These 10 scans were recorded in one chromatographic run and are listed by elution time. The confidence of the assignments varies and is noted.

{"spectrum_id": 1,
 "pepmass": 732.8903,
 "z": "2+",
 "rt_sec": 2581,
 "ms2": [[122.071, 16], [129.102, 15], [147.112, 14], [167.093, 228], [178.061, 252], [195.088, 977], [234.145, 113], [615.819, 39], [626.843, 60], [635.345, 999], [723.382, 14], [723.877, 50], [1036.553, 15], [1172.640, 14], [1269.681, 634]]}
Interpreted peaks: 129.102 y1-H2O, 147.112 y1, 167.093 a2, 195.088 b2, 234.145 y2, 615.819 b12 2+, 626.843 y12-NH3 2+, 635.345 y12 2+, 723.382 precursor-H2O 2+, 723.877 precursor-NH3 2+, 1172.640 y11, 1269.681 y12
Shortlist:
1. GHPGAQIRDNALSK picked at isotope +1 [90%]
Theoretical neutral mass: 1462.7641 Da | Share of listed intensity explained: 92% | Order not shown by the fragments: G1-H2, G4-L12

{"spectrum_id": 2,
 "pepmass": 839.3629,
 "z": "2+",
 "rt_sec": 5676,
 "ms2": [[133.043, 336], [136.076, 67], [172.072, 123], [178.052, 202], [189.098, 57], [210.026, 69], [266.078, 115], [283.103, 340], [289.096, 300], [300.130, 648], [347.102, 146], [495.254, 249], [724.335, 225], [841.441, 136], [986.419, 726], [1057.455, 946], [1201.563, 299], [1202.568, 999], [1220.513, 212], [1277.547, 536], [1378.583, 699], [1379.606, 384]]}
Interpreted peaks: 136.076 imm(Y), 172.072 b2, 283.103 b3-NH3, 300.130 b3, 495.254 y5, 724.335 y7, 986.419 y9, 1057.455 y10, 1220.513 y11, 1277.547 y12, 1378.583 y13
Shortlist:
1. NGQTGYAFDNN(deam)GGYAK [90%]
2. NGQTGYAFDN(deam)NGGYAK [10%]
Theoretical neutral mass: 1676.7067 Da | Share of listed intensity explained: 61% | Order not shown by the fragments: N1-G2, F8-D9, N10-N11, G12-K16

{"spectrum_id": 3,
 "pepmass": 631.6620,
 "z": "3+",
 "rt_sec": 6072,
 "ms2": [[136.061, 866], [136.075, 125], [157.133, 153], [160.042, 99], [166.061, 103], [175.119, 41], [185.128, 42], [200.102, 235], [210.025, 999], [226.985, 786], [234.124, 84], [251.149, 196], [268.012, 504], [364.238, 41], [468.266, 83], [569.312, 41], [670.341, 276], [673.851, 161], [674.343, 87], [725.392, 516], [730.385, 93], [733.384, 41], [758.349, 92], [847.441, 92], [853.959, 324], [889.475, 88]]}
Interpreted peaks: 136.075 imm(Y), 175.119 y1, 200.102 b2, 673.851 y13 2+, 730.385 y14 2+, 733.384 y7, 847.441 y16 2+
Shortlist:
1. AQAYIN(deam)EVAAKGETIASR [80%]
2. anything else [20%]

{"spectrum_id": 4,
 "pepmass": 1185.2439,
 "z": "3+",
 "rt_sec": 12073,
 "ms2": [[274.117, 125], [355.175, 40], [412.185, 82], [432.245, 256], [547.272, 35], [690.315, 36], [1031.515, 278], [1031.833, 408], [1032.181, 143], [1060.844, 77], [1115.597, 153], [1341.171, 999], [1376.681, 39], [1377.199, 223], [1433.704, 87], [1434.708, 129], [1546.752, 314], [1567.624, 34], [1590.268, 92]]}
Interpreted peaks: 274.117 b2, 355.175 b3-H2O, 412.185 internal PENA, 432.245 y4, 547.272 y5, 1115.597 y11, 1341.171 y24 2+, 1376.681 y25 2+, 1433.704 y26 2+, 1546.752 y28 2+, 1590.268 y29 2+
Shortlist:
1. WSVSPENAPDQATYIELTYRN(deam)GDIVAIDGVEK picked at isotope +2 [90%]
Theoretical neutral mass: 3550.7104 Da | Share of listed intensity explained: 63% | Order not shown by the fragments: W1-S2, P5-E6, P9-N21, G22-I27, G29-K32

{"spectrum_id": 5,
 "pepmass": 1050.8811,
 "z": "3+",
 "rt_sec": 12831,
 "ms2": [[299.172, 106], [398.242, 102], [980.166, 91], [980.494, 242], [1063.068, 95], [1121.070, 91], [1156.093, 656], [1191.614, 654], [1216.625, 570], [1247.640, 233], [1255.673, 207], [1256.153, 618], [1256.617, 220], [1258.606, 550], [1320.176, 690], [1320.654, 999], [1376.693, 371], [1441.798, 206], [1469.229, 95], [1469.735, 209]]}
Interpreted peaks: 299.172 internal LGQ, 398.242 b4, 980.166 y28 3+, 980.494 y28 3+ isotope, 1063.068 y20 2+, 1156.093 y22 2+, 1191.614 y23 2+, 1216.625 y12, 1247.640 y24-NH3 2+, 1256.153 y24 2+, 1320.654 y25 2+, 1441.798 y14, 1469.735 y28 2+
Shortlist:
1. VLGQLEQ(deam)AADLFSHAQPKPMTSVDILAGGR [70%]
2. VLGQLEQAADLFSHAQPKPMTSVDILAGGR picked at isotope +1 [15%]
3. VLGQ(deam)LEQAADLFSHAQPKPMTSVDILAGGR [5%]

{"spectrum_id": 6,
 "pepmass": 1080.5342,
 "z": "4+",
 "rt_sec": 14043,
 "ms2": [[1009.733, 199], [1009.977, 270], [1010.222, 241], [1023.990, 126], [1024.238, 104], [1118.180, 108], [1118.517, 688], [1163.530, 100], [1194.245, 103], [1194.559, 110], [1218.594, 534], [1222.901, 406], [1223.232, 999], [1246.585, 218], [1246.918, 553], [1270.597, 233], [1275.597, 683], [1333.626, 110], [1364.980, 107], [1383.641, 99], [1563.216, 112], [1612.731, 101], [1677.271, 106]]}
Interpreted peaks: 1118.180 y28 3+, 1118.517 y18-H2O 2+, 1222.901 y31 3+, 1223.232 y31 3+ isotope, 1246.585 y32 3+, 1246.918 y32 3+ isotope, 1275.597 y33 3+, 1333.626 y22 2+
Shortlist:
1. ILGPISASNIEVDMIVQNVAHDNTTDFTFTVHRNEYEK picked at isotope +1 [25%]
2. ILGPISAANIEVDMIVQNVSHDNTTDFTFTVHRNEYEK picked at isotope +1 [5%]
3. ILGPISASNIEVDMIVQNVAHDNTTDFTFTVHRN(deam)EYEK [5%]
4. ILGPISASNIEVDMIVQNVAHDN(deam)TTDFTFTVHRNEYEK [5%]
5. anything else [60%]

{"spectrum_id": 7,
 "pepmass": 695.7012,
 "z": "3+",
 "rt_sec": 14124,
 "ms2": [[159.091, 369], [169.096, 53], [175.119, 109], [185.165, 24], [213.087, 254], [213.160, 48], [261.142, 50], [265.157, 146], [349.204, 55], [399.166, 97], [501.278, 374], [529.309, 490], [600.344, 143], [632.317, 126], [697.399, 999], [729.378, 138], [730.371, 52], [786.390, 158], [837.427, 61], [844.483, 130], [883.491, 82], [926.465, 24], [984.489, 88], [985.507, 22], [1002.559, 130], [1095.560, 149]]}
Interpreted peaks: 159.091 imm(W), 169.096 internal PA, 175.119 y1, 213.087 internal PD, 265.157 y5 2+, 349.204 y7 2+, 399.166 internal PDW, 529.309 y5, 600.344 y6, 697.399 y7, 729.378 b7, 1095.560 y10
Shortlist:
1. SDLTQALLFPDWPAPASVR picked at isotope +1 [90%]
Theoretical neutral mass: 2083.0738 Da | Share of listed intensity explained: 69% | Order not shown by the fragments: S1-L7, L8-F9, P10-W12, P15-V18

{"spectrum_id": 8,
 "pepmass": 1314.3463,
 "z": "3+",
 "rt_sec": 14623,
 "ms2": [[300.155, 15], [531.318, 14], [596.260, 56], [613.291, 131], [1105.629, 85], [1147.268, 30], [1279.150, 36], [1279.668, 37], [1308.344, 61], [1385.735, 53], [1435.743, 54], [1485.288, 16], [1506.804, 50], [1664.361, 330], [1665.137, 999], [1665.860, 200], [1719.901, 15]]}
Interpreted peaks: 300.155 b3, 531.318 y5, 596.260 b6-NH3, 613.291 b6, 1105.629 y11, 1308.344 precursor-NH3 3+, 1385.735 y26 2+, 1506.804 y15, 1664.361 y31 2+, 1719.901 y32-NH3 2+
Shortlist:
1. LADANQPFDVVTLHEQLDKEGLSSQVGGLAYLAELAK picked at isotope +1 [50%]
2. LADANQPFDVVTLHEQ(deam)LDKEGLSSQVGGLAYLAELAK [10%]
3. anything else [40%]

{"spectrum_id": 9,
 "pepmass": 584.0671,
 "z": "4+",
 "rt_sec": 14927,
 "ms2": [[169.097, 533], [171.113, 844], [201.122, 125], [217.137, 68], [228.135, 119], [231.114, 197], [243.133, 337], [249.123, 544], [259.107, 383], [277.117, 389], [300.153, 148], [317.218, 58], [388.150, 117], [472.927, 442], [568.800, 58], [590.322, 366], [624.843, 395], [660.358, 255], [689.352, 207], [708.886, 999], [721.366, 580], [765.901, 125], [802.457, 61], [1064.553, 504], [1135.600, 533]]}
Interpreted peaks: 169.097 internal PA, 171.113 b2, 228.135 internal LN, 243.133 internal IE, 249.123 internal EF-CO, 259.107 internal EF-H2O, 277.117 internal EF, 300.153 b3, 317.218 y3, 472.927 y13 3+, 624.843 y11 2+, 660.358 y12 2+, 689.352 b6, 708.886 y13 2+, 721.366 y19 3+, 765.901 y14 2+, 802.457 y7, 1064.553 y9, 1135.600 y10
Shortlist:
1. GIEFELLNPALADFDLEKLGK picked at isotope +1 [99%]
Theoretical neutral mass: 2331.2362 Da | Share of listed intensity explained: 89% | Order not shown by the fragments: G1-I2, F4-L6, D13-F14, D15-K18, L19-K21

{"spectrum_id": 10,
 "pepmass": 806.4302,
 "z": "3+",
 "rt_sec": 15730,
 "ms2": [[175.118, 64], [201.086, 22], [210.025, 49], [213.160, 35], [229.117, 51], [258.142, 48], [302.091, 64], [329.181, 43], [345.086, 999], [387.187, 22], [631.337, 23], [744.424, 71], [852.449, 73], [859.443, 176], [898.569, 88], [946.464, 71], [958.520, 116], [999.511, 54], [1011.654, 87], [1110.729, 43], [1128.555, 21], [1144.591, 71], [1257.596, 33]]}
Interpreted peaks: 175.118 y1, 258.142 b3, 329.181 b4, 387.187 internal GEVT, 631.337 y5, 744.424 y6, 859.443 y7, 958.520 y8, 1144.591 y9
Shortlist:
1. TGVAIIAGEVTTSAWVDLEDLVR picked at isotope +2 [65%]
2. TGVAIIAGEVTTSAWVDLEDIVR picked at isotope +2 [25%]

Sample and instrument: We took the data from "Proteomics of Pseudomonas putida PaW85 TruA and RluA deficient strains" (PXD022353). The material is from Pseudomonas putida KT2440. Sample details: strain: PaW85 (KT2440 isogenic); material: whole cells; genotype: wild type; medium: M9 glucose + casamino acids; time: mid-log phase. Digested with trypsin. The data come from LTQ Orbitrap XL.